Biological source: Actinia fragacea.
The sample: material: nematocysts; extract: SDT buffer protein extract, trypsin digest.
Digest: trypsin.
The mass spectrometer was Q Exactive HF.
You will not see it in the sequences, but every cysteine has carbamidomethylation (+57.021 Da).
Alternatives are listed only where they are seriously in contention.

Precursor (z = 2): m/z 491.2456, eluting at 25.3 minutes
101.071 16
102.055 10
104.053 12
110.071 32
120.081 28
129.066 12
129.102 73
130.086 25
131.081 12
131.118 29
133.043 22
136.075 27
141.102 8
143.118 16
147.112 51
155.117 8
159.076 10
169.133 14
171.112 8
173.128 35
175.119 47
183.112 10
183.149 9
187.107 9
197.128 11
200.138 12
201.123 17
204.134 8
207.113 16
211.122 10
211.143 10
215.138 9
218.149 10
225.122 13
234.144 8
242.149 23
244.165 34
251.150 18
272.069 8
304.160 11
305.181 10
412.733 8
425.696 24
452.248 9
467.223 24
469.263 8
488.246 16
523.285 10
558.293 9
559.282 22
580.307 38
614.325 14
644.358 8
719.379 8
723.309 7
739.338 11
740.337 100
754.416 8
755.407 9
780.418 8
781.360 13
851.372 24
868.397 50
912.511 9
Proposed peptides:
1) IQCLYER, probability 0.99
Modified residues: only the fixed ones | Share of listed intensity explained: 37% | Protein: Squamous cell carcinoma antigen recognized by T-cells 3-like (LOC116305737, A0A6P8IW49) | Position in protein: 299-305
Identified fragments:
- 740.337: y5
- 868.397: y6
- 175.119: y1
- 580.307: y4
- 136.075: immonium Y
- 425.696: y6-18^2+
- 467.223: y3
- 851.372: y6-17
- 242.149: b2
- 133.043: immonium C(cam)
- 101.071: immonium Q
- 225.122: b2-17
- 304.160: y2
- 102.055: immonium E
- 723.309: y5-17